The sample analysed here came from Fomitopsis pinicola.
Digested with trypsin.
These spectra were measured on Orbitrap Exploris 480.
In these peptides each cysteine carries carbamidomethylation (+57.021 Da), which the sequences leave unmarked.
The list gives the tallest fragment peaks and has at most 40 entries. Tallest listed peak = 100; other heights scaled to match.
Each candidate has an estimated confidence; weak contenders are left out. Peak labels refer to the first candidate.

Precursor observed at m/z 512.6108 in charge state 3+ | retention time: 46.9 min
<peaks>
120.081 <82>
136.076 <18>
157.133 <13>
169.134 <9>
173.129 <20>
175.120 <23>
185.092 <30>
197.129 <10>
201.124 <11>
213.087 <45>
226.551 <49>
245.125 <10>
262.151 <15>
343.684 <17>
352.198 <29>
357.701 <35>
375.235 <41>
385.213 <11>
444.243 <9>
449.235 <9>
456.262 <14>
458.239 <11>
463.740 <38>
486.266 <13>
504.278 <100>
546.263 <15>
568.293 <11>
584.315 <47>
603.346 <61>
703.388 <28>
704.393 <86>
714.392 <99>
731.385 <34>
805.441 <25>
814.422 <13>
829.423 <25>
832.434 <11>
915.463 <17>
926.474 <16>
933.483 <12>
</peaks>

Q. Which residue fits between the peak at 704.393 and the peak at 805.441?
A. The peaks are 101.048 apart, matching threonine (T) with residue mass 101.048.

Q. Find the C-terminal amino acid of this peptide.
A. R, that is, arginine.

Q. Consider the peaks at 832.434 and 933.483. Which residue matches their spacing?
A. Subtraction gives 101.049, which matches the residue mass of threonine (T) (101.048).

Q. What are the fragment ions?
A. 504.278 = y4, 704.393 = y6, 120.081 = immonium F, 603.346 = y5, 584.315 = b5, 375.235 = y3, 731.385 = b6, 703.388 = a6, 805.441 = y7, 175.120 = y1, 173.129 = internal-TV-CO, 915.463 = b8-H2O, 262.151 = y2, 814.422 = b7-H2O, 157.133 = a2, 486.266 = y4-H2O, 933.483 = b8, 201.124 = internal-TV, 458.239 = b8-H2O^2, 832.434 = b7, 245.125 = y2-NH3

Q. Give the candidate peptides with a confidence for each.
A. ALRDQFTTVELSR
Confidence: very high

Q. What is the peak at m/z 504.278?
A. At m/z 504.278: y4, corresponding to the last 4 residues (ELSR), charge 1+.

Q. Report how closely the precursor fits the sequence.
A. Referenced to the computed m/z of 512.6107, the error is +0.1 ppm.

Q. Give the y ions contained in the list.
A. y1, y2, y3, y4, y5, y6 and y7.

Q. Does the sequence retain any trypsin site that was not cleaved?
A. Yes, 1; the enzyme did not cut after R3.